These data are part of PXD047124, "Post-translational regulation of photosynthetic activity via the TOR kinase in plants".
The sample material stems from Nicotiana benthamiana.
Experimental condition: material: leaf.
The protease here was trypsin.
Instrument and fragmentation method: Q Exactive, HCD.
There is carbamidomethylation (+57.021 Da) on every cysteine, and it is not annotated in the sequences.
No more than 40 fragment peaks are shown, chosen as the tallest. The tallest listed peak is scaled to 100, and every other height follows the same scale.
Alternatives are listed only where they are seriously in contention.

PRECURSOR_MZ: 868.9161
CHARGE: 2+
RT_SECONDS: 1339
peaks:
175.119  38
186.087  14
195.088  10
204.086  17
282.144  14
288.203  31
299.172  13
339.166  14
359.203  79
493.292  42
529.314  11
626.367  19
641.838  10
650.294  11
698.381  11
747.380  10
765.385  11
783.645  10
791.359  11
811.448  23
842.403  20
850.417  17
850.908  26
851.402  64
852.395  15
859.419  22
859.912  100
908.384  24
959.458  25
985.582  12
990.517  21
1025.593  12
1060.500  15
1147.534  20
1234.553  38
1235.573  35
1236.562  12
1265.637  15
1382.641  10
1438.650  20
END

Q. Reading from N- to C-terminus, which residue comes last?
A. It is arginine (R).

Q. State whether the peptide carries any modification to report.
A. The answer is no.

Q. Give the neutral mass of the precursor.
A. The value is 1735.818 Da, the product of (m/z − 1.00728) and 2.

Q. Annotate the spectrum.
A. y1 = 175.119, y3 = 359.203, y5 = 529.314, y9 = 959.458, y10 = 1060.500, y11 = 1147.534, y12 = 1234.553, y14 = 1438.650, b2 = 186.087, b3 = 299.172, b3-NH3 = 282.144, b4-NH3 = 339.166, precursor-H2O^2 = 859.912

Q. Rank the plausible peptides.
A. QGLGFSSTSNNDAVPSR - secure, 99%

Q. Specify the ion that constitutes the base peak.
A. m/z 859.912 is assigned as precursor-H2O^2, that is, the whole peptide after loss of water.